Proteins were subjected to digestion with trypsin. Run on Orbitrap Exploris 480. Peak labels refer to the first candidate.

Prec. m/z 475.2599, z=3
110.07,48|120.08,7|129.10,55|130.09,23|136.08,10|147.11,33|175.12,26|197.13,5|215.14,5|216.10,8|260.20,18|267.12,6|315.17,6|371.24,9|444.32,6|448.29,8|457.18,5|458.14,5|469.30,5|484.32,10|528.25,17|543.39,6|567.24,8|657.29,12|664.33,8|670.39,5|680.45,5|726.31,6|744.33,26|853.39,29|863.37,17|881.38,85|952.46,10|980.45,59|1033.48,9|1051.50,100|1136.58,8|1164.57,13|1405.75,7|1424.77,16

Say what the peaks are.
147.11 = y(1) +K; 260.20 = y(2) +L; 444.32 = y(4) +AI; 543.39 = y(5) +V; 680.45 = y(6) +H; 528.25 = b(4); 657.29 = b(5) +E; 744.33 = b(6) +S; 881.38 = b(7) +H; 980.45 = b(8) +V; 1051.50 = b(9) +A; 1164.57 = b(10) +I; 129.10 = y(1)-H2O; 130.09 = y(1)-NH3; 726.31 = b(6)-H2O; 863.37 = b(7)-H2O; 1033.48 = b(9)-H2O; 853.39 = a(7); 952.46 = a(8); 1136.58 = a(10); 110.07 = H immonium

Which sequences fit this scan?
RQQDESHVAILK
Assignment confidence: 99%

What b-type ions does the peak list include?
b4, b5, b6, b7, b8, b9 and b10.

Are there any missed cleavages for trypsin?
Yes: after R1 (1 in all).